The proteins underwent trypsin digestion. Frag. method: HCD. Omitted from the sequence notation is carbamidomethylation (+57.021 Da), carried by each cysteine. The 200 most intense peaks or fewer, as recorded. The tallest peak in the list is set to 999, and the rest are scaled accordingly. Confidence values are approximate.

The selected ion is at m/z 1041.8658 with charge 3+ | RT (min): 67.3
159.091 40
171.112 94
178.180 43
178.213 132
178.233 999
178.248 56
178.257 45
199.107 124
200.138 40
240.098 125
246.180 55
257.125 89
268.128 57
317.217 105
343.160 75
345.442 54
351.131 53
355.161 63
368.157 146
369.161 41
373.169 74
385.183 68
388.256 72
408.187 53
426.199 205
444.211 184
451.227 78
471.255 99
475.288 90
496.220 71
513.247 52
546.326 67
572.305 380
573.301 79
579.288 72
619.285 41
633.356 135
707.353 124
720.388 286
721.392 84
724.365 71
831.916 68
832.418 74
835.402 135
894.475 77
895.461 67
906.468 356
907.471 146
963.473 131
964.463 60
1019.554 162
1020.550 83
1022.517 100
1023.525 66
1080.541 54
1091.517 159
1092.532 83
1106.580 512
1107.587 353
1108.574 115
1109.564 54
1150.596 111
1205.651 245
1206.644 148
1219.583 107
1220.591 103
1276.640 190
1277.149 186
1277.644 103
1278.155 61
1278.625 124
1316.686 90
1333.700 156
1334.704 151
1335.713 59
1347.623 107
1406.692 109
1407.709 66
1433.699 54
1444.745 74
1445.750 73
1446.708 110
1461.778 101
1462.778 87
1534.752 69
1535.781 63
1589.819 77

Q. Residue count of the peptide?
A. Peptide length = 29 residues.

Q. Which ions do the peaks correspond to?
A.
mz,ion
159.091,imm. W
171.112,a2
199.107,b2
200.138,int(AK)
246.180,y2
257.125,int(QQ)
268.128,b3-H2O
317.217,y3
343.160,int(PSSA)
355.161,b4-H2O
373.169,b4
385.183,int(QQQ)
388.256,y4
426.199,b5-H2O
444.211,b5
451.227,int(PPQQ)
471.255,int(PSSAK)
475.288,y5
546.326,y6
572.305,b6
579.288,int(PPQQQ)
633.356,y7
720.388,y8
721.392,y8 M+1
831.916,b15++
832.418,b15++ M+1
894.475,b9
906.468,y9
907.471,y9 M+1
1019.554,y10
1020.550,y10 M+1
1022.517,b10
1023.525,b10 M+1
1106.580,y11
1107.587,y11 M+1
1150.596,b11
1205.651,y12
1206.644,y12 M+1
1219.583,y22-NH3++
1276.640,y23++
1277.149,y23++ M+1
1277.644,y23++ M+2
1278.155,y23++ M+3
1278.625,b12
1316.686,y13-NH3
1333.700,y13
1334.704,y13 M+1
1335.713,y13 M+2
1406.692,b13
1444.745,y14-NH3
1445.750,y14-NH3 M+1
1461.778,y14
1462.778,y14 M+1
1534.752,b14
1589.819,y15

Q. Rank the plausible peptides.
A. TPSSAKPPQQQQQQQQQVSLWSSASAAVK
Match probability: 99%

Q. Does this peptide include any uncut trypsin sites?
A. There are none.

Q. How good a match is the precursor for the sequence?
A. Calculation gives m/z 1041.8654, hence an error of +0.3 ppm.